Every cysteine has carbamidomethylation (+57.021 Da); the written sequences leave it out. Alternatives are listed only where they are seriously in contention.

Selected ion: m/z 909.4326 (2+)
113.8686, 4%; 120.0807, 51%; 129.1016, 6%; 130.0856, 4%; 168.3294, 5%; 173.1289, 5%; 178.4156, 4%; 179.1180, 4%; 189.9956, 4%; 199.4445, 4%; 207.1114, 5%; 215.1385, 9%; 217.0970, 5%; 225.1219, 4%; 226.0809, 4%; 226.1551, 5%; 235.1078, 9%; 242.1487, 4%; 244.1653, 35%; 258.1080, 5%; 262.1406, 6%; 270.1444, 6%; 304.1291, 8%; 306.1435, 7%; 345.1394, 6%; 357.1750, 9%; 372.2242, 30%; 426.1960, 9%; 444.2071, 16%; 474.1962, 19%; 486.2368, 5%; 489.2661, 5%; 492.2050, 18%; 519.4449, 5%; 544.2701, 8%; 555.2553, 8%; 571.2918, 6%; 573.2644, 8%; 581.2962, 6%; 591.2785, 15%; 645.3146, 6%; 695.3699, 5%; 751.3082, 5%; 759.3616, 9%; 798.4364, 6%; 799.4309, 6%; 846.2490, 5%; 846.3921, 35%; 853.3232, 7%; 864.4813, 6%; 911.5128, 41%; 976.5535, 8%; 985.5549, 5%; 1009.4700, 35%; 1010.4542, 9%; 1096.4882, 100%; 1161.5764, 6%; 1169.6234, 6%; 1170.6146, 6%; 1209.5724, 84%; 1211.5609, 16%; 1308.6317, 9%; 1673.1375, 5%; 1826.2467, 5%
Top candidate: FSSSTVISYSNTGDGAPK, very strong
Formula: C78H120N20O30
Theoretical neutral mass: 1816.8479 Da
Precursor mass error: +1.5 ppm
Explained intensity: 60%
From protein: Myeloid leukemia factor 2 (MLF2, Q15773)
Location: 102-119
Taxon: Homo sapiens
Neutral mass: 1816.851 Da
Annotated peaks: 120.08 immonium F, 129.10 y1-H2O, 130.09 y1-NH3, 207.11 a2, 217.10 b2-H2O, 226.16 y2-H2O, 235.11 b2, 244.17 y2, 304.13 b3-H2O, 372.22 y4, 492.21 b5-H2O, 544.27 y6, 591.28 b6-H2O, 645.31 y7, 759.36 y8, 846.39 y9, 1009.47 y10, 1096.49 y11, 1209.57 y12, 1308.63 y13

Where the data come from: The sample comes from Homo sapiens. Recorded for this sample: material: cultured cells; method: SILAC triplex (light, medium, heavy), Q Exactive HCD DDA; mixed cell types: embryonic stem cells, embryonic stem cell-derived MSC, bone marrow-derived MSC; extract: chromatin-bound protein fraction; fraction: 5. MS2 fragmentation method: HCD.